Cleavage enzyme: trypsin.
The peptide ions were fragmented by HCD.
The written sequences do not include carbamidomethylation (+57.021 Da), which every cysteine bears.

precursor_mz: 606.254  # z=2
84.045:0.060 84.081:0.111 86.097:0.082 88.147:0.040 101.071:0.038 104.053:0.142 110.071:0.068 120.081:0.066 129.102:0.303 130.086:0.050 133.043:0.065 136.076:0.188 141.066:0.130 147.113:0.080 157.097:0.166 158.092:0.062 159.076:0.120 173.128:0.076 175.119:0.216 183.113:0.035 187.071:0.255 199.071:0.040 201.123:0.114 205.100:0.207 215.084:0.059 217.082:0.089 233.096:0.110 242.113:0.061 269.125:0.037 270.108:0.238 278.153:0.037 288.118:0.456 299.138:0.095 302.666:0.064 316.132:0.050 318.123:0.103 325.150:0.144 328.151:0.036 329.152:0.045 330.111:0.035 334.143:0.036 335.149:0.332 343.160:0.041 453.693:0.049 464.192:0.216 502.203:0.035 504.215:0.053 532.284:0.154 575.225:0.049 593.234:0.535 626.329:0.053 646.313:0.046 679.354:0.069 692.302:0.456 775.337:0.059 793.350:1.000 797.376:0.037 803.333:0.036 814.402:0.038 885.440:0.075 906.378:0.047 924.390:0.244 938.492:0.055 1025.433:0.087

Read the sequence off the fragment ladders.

The precursor appears at m/z 606.254 with charge 2+; its neutral mass is 1210.493 Da.

The y-ion series, read from the C-terminus, with a start of 19.018 (water plus a proton):
y1 175.119: +156.101 = R
y2 335.149: +160.030 = C(+57.02)
y3 464.192: +129.043 = E
y4 593.234: +129.042 = E
y5 692.302: +99.068 = V
y6 793.350: +101.048 = T
y7 924.390: +131.040 = M
y8 1025.433: +101.043 = T
End of the y ladder to MH+: 186.07 = maybe W, or A + D, or E + G; order not shown

b series, reading in from the N-terminus, initial value a proton (1.007):
b 187.071: +186.064 = maybe W, or A + D, or E + G; order not shown
b 288.118: +101.047 = T

Together the steps give <gap 186.064>TMTVEECR, with each open stretch written as its mass.

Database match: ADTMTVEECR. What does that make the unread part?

Gap 186.064 -> AD (186.064)
The whole peptide comes to 1210.496 Da, against 1210.493 measured.

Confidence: 0.99
Identified fragments: 175.119 -> y1, 335.149 -> y2, 464.192 -> y3, 593.234 -> y4, 692.302 -> y5, 793.350 -> y6, 924.390 -> y7, 1025.433 -> y8, 187.071 -> b2, 288.118 -> b3, 158.092 -> y1-NH3, 318.123 -> y2-NH3, 575.225 -> y4-H2O, 775.337 -> y6-H2O, 906.378 -> y7-H2O, 453.693 -> y7-H2O^2, 504.215 -> y8-H2O^2, 270.108 -> b3-H2O, 159.076 -> a2, 173.128 -> internal TV-CO, 183.113 -> internal TV-H2O, 199.071 -> internal DT-H2O, 201.123 -> internal TV, 205.100 -> internal TM-CO, 215.084 -> internal TM-H2O, 217.082 -> internal DT, 233.096 -> internal TM, 316.132 -> internal TMT-H2O, 334.143 -> internal TMT, 84.045 -> immonium E-H2O, 104.053 -> immonium M, 133.043 -> immonium C(cam)